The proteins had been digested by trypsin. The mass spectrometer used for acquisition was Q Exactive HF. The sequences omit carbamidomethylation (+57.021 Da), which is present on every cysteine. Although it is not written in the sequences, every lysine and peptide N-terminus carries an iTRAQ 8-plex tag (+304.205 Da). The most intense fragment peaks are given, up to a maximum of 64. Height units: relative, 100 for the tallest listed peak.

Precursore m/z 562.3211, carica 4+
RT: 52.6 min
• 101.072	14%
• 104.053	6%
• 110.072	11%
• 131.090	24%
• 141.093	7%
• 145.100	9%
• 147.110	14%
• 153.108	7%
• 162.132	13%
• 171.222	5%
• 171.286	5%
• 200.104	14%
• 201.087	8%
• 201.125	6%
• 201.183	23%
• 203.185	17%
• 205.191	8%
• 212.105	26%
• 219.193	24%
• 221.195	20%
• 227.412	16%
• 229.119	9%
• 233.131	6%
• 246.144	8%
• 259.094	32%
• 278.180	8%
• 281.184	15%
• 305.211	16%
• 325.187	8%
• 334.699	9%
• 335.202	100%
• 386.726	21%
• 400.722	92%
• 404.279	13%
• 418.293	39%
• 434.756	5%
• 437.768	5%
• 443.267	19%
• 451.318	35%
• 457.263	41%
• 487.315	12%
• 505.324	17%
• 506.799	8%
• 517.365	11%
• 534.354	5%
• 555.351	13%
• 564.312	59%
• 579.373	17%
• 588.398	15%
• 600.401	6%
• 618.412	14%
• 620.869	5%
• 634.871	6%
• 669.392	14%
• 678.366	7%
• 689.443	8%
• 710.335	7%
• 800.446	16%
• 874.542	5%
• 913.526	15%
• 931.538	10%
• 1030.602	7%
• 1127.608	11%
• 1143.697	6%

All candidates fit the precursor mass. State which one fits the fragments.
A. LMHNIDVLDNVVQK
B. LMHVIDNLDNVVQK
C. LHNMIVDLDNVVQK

C fits best.

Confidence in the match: 99%
Fragment matches: [(101.072, "Q immonium"), (104.053, "M immonium"), (110.072, "H immonium"), (201.125, "DL-CO internal"), (229.119, "DL internal"), (278.180, "b2++"), (305.211, "tag ion"), (335.202, "b3++"), (400.722, "b4++"), (418.293, "b1+"), (437.768, "y5-NH3++"), (451.318, "y1+"), (457.263, "b5++"), (506.799, "b6++"), (555.351, "b2+"), (564.312, "b7++"), (579.373, "y2+"), (669.392, "b3+"), (678.366, "b9++"), (800.446, "b4+"), (874.542, "y5-NH3+"), (913.526, "b5+"), (1127.608, "b7+")]